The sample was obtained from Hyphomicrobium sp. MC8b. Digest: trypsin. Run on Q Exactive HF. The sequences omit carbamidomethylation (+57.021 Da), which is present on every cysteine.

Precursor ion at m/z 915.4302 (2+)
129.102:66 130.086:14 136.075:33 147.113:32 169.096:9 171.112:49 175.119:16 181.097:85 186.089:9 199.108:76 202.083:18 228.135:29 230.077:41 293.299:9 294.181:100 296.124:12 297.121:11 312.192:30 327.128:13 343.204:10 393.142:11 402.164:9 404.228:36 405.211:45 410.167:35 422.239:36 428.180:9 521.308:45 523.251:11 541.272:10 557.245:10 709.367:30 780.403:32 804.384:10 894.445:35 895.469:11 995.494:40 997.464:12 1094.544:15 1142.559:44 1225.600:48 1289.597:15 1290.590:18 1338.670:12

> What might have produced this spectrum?
NDPTLM(ox)FTNAGMVQFK
Match confidence: very strong, 99%

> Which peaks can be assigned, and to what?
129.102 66 y1-H2O
130.086 14 y1-NH3
136.075 33 ?
147.113 32 y1
169.096 9 ?
171.112 49 internal PT-CO
175.119 16 ?
181.097 85 internal PT-H2O
186.089 9 ?
199.108 76 internal PT
202.083 18 a2
228.135 29 internal VQ
230.077 41 b2
293.299 9 ?
294.181 100 y2
296.124 12 ?
297.121 11 ?
312.192 30 internal PTL
327.128 13 b3
343.204 10 ?
393.142 11 ?
402.164 9 ?
404.228 36 y3-H2O
405.211 45 y3-NH3
410.167 35 b4-H2O
422.239 36 y3
428.180 9 b4
521.308 45 y4
523.251 11 b5-H2O
541.272 10 ?
557.245 10 ?
709.367 30 y6
780.403 32 y7
804.384 10 ?
894.445 35 y8
895.469 11 ?
995.494 40 y9
997.464 12 ?
1094.544 15 ?
1142.559 44 y10
1225.600 48 y11-CH4SO
1289.597 15 y11
1290.590 18 y11 isotope
1338.670 12 ?

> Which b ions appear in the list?
b2, b3 and b4.